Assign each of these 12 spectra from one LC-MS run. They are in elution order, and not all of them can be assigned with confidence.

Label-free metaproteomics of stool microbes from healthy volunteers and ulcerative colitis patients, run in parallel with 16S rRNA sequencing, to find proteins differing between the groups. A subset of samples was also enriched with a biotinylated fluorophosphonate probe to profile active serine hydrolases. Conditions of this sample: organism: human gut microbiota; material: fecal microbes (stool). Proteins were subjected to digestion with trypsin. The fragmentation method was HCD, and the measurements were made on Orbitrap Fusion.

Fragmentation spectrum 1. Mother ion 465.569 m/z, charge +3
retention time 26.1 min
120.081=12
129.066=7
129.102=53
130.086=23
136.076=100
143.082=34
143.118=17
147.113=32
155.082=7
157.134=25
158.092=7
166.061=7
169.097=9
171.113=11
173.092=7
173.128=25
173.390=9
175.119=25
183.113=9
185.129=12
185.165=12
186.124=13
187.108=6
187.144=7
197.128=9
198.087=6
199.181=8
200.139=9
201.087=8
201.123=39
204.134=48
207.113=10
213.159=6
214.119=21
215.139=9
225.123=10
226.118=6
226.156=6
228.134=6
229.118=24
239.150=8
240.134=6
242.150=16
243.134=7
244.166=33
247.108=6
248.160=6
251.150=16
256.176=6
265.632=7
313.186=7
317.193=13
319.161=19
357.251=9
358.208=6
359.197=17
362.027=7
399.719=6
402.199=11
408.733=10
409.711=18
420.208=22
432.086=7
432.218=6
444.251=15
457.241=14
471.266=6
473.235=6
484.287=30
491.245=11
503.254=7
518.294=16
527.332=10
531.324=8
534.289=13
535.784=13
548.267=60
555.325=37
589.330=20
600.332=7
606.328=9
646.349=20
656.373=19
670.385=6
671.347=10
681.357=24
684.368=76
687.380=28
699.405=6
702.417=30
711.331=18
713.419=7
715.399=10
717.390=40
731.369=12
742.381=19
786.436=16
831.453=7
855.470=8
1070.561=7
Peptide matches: not identified

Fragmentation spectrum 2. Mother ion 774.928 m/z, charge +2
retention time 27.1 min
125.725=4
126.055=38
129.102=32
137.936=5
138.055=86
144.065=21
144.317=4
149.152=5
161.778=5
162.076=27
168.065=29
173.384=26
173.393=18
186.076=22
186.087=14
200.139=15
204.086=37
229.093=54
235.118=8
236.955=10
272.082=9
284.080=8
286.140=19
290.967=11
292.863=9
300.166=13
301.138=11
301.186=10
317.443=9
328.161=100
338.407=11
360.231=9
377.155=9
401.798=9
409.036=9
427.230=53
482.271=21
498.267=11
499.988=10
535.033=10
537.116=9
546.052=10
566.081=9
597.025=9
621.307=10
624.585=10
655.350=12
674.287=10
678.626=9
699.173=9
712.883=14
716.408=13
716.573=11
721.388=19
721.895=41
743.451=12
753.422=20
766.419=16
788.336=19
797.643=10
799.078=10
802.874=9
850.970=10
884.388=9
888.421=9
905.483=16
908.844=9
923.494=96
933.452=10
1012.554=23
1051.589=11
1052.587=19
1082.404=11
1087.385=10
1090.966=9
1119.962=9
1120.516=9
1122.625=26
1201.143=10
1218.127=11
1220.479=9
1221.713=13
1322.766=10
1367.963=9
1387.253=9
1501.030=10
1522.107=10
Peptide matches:
* (+43.01)-GQVVAKPGSVTPHTK - 0.40
Matched peaks: 129.102 [y_1-H2O], 229.093 [b_2], 300.166 [a_3], 328.161 [b_3], 427.230 [b_4], 482.271 [y_4], 498.267 [b_5], 716.408 [y_14-NH3 2+], 766.419 [precursor-NH3 2+], 905.483 [y_9-H2O], 923.494 [y_9], 1051.589 [y_10], 1122.625 [y_11]

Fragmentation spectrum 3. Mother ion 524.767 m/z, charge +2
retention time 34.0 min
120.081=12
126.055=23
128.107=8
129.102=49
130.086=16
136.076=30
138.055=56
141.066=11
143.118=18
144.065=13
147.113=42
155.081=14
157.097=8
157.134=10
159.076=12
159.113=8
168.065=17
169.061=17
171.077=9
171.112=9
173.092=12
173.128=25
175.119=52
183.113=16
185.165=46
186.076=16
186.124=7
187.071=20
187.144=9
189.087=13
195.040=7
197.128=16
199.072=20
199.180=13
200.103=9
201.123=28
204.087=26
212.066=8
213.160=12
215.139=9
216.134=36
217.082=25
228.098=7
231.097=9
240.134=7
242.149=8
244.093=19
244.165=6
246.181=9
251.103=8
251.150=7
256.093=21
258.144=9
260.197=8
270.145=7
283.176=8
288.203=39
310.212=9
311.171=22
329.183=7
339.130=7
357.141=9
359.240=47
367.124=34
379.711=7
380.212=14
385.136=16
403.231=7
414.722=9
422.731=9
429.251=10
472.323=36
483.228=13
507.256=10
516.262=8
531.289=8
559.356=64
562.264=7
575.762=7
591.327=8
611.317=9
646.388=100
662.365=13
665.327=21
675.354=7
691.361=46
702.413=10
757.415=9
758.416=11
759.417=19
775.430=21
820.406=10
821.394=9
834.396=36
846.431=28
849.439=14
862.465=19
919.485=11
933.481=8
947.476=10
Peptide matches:
* EGSESSLALR - 0.99
Explained intensity: 28%
Cleavages seen: 9 of 9
Matched peaks: 159.076 [a_2], 169.061 [b_2-H2O], 175.119 [y_1], 187.071 [b_2], 256.093 [b_3-H2O], 288.203 [y_2], 359.240 [y_3], 385.136 [b_4-H2O], 422.731 [y_8-H2O 2+], 472.323 [y_4], 559.356 [y_5], 646.388 [y_6], 757.415 [y_7-H2O], 775.430 [y_7], 862.465 [y_8], 919.485 [y_9]

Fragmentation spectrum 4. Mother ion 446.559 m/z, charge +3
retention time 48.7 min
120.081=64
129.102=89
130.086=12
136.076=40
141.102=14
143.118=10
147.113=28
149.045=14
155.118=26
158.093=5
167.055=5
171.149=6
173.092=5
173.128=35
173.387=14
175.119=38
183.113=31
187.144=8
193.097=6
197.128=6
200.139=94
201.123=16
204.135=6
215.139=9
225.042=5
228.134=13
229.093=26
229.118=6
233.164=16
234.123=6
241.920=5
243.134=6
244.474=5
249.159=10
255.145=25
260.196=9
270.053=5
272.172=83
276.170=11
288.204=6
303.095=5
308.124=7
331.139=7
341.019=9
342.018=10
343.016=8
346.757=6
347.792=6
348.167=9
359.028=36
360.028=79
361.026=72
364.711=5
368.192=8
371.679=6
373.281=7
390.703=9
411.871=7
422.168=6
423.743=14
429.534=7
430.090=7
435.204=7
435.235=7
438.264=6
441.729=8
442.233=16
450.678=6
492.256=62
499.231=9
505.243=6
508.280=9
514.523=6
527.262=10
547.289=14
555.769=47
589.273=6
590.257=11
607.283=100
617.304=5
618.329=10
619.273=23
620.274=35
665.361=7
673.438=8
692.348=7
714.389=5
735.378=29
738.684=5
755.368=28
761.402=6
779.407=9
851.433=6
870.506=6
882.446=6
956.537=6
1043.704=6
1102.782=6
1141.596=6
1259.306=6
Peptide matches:
* NIGGNFKN(+0.98)GYPR - 0.99
Explained intensity: 40%
Cleavages seen: 9 of 11
Matched peaks: 120.081 [imm. F], 136.076 [imm. Y], 158.093 [y_1-NH3], 175.119 [y_1], 200.139 [a_2], 228.134 [b_2], 229.093 [int(GGN)], 255.145 [y_2-NH3], 272.172 [y_2], 368.192 [y_6 2+], 435.235 [y_3], 441.729 [y_7 2+], 492.256 [y_4], 505.243 [int(NFKN(+0.98))], 527.262 [y_9 2+], 555.769 [y_10 2+], 590.257 [y_5-NH3], 607.283 [y_5], 735.378 [y_6], 882.446 [y_7]

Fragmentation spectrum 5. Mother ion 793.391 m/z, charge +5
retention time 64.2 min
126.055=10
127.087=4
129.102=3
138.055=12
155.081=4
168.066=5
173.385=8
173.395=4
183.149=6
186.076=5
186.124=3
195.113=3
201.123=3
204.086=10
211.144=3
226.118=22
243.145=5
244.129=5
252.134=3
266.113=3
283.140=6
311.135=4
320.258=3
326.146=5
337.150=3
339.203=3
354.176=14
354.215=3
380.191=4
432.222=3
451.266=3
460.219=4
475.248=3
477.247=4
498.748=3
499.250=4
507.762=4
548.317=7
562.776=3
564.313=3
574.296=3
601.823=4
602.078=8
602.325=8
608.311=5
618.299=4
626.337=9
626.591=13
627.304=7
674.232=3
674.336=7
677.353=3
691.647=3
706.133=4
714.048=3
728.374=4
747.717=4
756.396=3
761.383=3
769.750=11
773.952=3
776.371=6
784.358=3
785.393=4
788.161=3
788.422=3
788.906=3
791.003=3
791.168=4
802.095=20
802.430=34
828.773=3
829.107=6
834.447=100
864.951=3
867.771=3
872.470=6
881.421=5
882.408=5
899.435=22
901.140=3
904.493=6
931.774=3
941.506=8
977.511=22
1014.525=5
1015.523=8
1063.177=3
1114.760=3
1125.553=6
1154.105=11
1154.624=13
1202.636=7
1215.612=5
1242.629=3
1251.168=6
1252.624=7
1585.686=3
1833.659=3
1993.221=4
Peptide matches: unidentified

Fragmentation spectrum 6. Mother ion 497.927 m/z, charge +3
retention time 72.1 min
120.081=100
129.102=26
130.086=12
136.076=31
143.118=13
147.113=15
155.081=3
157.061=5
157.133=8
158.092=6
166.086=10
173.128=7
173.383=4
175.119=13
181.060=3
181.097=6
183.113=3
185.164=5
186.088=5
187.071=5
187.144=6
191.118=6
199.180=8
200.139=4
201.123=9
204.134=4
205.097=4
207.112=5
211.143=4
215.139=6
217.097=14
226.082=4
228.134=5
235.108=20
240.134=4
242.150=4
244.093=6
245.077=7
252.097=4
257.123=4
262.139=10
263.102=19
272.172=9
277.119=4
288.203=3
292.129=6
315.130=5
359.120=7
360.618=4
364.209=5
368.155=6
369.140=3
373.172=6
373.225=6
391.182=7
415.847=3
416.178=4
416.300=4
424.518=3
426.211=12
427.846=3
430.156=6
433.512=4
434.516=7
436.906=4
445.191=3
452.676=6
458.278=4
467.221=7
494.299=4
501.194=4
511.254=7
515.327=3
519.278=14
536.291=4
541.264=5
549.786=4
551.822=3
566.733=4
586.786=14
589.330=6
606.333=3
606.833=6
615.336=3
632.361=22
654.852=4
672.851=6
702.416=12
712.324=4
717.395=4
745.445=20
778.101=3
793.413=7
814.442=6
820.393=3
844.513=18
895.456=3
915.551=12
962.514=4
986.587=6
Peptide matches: none found

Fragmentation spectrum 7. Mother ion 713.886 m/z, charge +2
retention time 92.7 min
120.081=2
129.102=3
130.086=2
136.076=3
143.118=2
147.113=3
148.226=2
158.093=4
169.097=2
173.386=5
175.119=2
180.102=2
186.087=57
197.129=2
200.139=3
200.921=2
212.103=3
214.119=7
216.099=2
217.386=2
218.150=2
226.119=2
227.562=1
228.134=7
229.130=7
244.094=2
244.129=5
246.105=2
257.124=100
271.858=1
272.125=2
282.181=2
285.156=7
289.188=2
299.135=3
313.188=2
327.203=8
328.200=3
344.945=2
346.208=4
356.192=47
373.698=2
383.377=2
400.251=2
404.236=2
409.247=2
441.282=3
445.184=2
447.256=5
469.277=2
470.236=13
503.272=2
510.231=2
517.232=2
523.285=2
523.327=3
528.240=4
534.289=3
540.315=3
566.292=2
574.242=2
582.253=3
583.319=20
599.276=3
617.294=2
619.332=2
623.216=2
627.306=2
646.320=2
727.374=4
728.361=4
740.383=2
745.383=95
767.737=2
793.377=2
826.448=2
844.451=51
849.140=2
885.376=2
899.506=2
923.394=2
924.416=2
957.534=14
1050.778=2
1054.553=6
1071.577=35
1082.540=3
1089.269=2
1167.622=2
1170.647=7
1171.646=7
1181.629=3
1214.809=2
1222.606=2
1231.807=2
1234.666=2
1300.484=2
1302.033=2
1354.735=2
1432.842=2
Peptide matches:
* (+43.01)-AAAVNIVPNSTGAAK - 0.90
Explained intensity: 80%
Cleavages seen: 12 of 14
Matched peaks: 129.102 [y_1-H2O], 130.086 [y_1-NH3], 147.113 [y_1], 158.093 [a_2], 186.087 [b_2], 197.129 [int(VP)], 200.139 [y_2-H2O], 212.103 [int(PN)], 214.119 [int(VN)], 218.150 [y_2], 228.134 [int(NI)], 229.130 [a_3], 257.124 [b_3], 285.156 [int(AVN)], 289.188 [y_3], 299.135 [int(PNS)], 327.203 [int(VNI)], 328.200 [y_4-H2O], 346.208 [y_4], 356.192 [b_4], 447.256 [y_5], 470.236 [b_5], 528.240 [int(PNSTGA)], 534.289 [y_6], 566.292 [b_6-NH3], 583.319 [b_6], 727.374 [y_8-H2O], 728.361 [y_8-NH3], 745.383 [y_8], 826.448 [y_9-H2O], 844.451 [y_9], 957.534 [y_10], 1054.553 [y_11-NH3], 1071.577 [y_11], 1170.647 [y_12], 1171.646 [y_12 isotope]

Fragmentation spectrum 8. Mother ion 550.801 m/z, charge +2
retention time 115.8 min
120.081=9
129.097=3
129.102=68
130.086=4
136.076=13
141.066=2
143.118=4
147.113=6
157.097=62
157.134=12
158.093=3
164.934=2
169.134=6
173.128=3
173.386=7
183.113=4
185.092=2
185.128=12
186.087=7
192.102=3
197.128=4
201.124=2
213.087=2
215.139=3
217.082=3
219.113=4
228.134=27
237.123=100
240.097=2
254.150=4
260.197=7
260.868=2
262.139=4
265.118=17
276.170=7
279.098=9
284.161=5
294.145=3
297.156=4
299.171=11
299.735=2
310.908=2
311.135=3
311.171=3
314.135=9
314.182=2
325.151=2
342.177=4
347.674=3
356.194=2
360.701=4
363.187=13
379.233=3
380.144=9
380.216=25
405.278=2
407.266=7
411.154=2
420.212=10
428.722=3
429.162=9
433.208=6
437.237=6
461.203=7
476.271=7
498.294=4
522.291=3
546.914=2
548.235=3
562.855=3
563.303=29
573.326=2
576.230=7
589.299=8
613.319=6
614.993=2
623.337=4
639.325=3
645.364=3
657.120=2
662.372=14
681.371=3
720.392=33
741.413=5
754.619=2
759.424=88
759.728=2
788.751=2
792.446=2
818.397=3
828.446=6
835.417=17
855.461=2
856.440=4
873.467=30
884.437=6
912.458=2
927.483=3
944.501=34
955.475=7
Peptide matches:
* (+43.01)-LANPVSLTDK - 0.80
Matched peaks: 129.102 [a_1], 130.086 [y_1-NH3], 147.113 [y_1], 157.097 [b_1], 158.093 [int(AN-CO)], 169.134 [int(PV-CO)], 173.128 [int(SL-CO)], 183.113 [int(SL-H2O)], 186.087 [int(AN)], 197.128 [int(PV)], 201.124 [int(SL)], 215.139 [int(LT)], 217.082 [int(TD)], 228.134 [b_2], 262.139 [y_2], 284.161 [int(PVS)], 311.171 [int(NPV)], 314.182 [a_3], 325.151 [b_3-NH3], 342.177 [b_3], 363.187 [y_3], 380.216 [y_7 2+], 428.722 [y_8-NH3 2+], 437.237 [y_8 2+], 476.271 [y_4], 498.294 [int(PVSLT)], 563.303 [y_5], 613.319 [int(PVSLTD)], 662.372 [y_6], 741.413 [y_7-H2O], 759.424 [y_7], 855.461 [y_8-H2O], 856.440 [y_8-NH3], 873.467 [y_8], 927.483 [y_9-NH3], 944.501 [y_9]

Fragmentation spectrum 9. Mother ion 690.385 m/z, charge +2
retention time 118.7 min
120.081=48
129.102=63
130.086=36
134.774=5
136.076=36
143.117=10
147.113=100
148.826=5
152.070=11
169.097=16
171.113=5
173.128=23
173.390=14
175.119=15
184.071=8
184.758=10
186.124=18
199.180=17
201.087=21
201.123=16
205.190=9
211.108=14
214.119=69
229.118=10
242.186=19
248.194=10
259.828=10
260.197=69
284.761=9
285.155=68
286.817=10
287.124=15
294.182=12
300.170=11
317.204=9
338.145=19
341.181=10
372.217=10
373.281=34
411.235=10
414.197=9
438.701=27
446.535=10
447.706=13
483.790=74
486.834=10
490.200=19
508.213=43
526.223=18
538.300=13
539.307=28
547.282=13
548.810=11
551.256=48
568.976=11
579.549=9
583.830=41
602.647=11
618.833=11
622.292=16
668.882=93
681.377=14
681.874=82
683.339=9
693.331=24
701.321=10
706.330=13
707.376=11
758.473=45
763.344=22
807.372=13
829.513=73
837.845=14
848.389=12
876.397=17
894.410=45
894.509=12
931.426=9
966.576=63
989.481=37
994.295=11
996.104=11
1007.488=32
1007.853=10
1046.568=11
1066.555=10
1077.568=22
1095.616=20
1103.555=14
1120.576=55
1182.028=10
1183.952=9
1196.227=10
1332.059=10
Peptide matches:
* (+43.01)-GIAEHAANSILIK - 0.80
Matched peaks: 129.102 [y_1-H2O], 130.086 [y_1-NH3], 147.113 [y_1], 173.128 [int(SI-CO)], 186.124 [a_2], 201.087 [int(AE)], 201.123 [int(SI)], 214.119 [b_2], 242.186 [y_2-H2O], 260.197 [y_2], 285.155 [b_3], 338.145 [int(AEH)], 373.281 [y_3], 414.197 [b_4], 438.701 [b_9-H2O 2+], 447.706 [b_9 2+], 483.790 [y_9 2+], 539.307 [y_10-H2O 2+], 551.256 [b_5], 583.830 [y_11 2+], 622.292 [b_6], 681.377 [precursor-H2O 2+], 681.874 [precursor-NH3 2+], 693.331 [b_7], 758.473 [y_7], 807.372 [b_8], 829.513 [y_8], 876.397 [b_9-H2O], 894.410 [b_9], 966.576 [y_9], 989.481 [b_10-H2O], 1007.488 [b_10], 1095.616 [y_10], 1103.555 [b_11-NH3], 1120.576 [b_11]

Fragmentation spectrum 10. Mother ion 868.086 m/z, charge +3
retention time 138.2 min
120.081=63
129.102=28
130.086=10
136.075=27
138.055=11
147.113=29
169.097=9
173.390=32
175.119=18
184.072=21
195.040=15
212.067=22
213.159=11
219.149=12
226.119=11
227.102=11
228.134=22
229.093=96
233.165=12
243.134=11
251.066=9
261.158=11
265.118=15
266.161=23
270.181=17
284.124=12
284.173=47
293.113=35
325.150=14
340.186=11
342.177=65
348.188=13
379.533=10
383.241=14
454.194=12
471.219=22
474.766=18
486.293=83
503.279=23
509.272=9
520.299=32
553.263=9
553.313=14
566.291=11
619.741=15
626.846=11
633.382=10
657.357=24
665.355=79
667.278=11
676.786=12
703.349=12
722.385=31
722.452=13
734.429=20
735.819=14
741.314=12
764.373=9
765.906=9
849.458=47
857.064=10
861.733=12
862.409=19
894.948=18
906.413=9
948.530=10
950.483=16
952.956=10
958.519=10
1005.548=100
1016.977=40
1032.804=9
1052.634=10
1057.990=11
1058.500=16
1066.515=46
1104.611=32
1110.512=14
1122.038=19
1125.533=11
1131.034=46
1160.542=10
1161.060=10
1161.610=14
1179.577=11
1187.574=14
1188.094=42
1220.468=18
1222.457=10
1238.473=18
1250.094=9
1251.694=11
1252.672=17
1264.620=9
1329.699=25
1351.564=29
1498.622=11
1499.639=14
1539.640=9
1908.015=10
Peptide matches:
* NNLEVEDEEGSLFVGVDTIHVHK + a sodium ion in place of a proton (+21.982 Da) (site open) - 0.90
Matched peaks: 120.081 [imm. F], 129.102 [y_1-H2O], 130.086 [y_1-NH3], 147.113 [y_1], 212.067 [b_2-NH3], 228.134 [int(NL)], 229.093 [b_2], 233.165 [int(LF-CO)], 243.134 [int(LE)], 261.158 [int(LF)], 266.161 [y_2-H2O], 284.173 [y_2], 325.150 [b_3-NH3], 342.177 [b_3], 383.241 [y_3], 454.194 [b_4-NH3], 471.219 [b_4], 474.766 [y_8 2+], 503.279 [y_9 2+], 520.299 [y_4], 553.263 [b_5-NH3], 633.382 [y_5], 734.429 [y_6], 849.458 [y_7], 862.409 [precursor-NH3 3+], 894.948 [y_16 2+], 948.530 [y_8], 1005.548 [y_9], 1016.977 [y_18 2+], 1057.990 [y_19-NH3 2+], 1058.500 [y_19-NH3 2+ isotope], 1066.515 [y_19 2+], 1104.611 [y_10], 1110.512 [b_20 2+], 1122.038 [y_20-H2O 2+], 1131.034 [y_20 2+], 1187.574 [y_21 2+], 1220.468 [b_11-H2O], 1238.473 [b_11], 1251.694 [y_11], 1351.564 [b_12], 1498.622 [b_13]

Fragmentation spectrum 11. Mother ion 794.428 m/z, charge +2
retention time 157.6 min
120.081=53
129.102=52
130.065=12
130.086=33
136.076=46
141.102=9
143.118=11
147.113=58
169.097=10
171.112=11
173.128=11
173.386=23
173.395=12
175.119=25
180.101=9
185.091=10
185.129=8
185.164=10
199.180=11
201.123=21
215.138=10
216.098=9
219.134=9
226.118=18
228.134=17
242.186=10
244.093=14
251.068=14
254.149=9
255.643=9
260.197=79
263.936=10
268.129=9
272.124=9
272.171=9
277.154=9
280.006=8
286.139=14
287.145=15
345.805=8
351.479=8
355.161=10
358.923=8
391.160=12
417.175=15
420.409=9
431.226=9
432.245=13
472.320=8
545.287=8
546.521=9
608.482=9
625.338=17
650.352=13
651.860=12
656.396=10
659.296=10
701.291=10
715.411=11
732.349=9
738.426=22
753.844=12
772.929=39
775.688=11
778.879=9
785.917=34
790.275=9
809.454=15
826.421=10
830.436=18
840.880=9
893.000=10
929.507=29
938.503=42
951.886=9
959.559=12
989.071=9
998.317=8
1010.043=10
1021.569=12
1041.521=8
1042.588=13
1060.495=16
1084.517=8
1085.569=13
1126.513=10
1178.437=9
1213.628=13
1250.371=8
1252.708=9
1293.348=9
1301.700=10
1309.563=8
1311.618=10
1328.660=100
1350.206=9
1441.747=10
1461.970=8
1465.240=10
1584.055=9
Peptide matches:
* (+43.01)-SRPQLLAEFAGDIK - 0.55
Matched peaks: 120.081 [imm. F], 129.102 [y_1-H2O], 130.086 [y_1-NH3], 147.113 [y_1], 242.186 [y_2-H2O], 244.093 [int(AGD)], 260.197 [y_2], 286.139 [int(GDI)], 287.145 [b_2], 391.160 [int(FAGD)], 432.245 [y_4], 625.338 [b_5], 650.352 [y_6], 738.426 [b_6], 785.917 [precursor-NH3 2+], 809.454 [b_7], 938.503 [b_8], 1085.569 [b_9], 1213.628 [b_11], 1301.700 [y_12], 1311.618 [b_12-NH3], 1328.660 [b_12], 1441.747 [b_13]

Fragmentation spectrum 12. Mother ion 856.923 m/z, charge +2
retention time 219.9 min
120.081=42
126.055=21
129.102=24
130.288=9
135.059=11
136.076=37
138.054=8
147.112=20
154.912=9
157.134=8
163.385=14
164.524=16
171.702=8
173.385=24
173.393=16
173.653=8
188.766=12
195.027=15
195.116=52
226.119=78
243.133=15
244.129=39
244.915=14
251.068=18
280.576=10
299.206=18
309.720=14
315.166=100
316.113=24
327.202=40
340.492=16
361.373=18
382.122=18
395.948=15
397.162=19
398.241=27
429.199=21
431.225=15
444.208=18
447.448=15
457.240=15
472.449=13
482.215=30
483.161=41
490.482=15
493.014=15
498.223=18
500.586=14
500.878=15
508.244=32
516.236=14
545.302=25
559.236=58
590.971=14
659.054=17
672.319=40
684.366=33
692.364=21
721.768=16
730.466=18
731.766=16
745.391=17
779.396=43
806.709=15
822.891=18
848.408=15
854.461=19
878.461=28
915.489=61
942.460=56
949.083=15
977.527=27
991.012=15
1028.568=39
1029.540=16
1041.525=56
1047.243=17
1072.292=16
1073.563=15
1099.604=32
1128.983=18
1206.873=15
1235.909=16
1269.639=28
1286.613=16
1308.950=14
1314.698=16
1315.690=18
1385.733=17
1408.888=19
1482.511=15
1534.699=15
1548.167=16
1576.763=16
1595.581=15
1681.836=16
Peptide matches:
* (+43.01)-SIAEDIVYSALDM(+15.99)VK - 0.90
Explained intensity: 35%
Cleavages seen: 10 of 14
Matched peaks: 129.102 [y_1-H2O], 136.076 [imm. Y], 147.112 [y_1], 226.119 [b_2-H2O], 244.129 [b_2], 315.166 [b_3], 316.113 [int(AED)], 429.199 [int(IAED)], 444.208 [b_4], 508.244 [y_4], 559.236 [b_5], 672.319 [b_6], 692.364 [y_6], 779.396 [y_7], 848.408 [precursor-NH3 2+], 878.461 [y_8-CH4SO], 942.460 [y_8], 977.527 [y_9-CH4SO], 1041.525 [y_9], 1269.639 [y_11]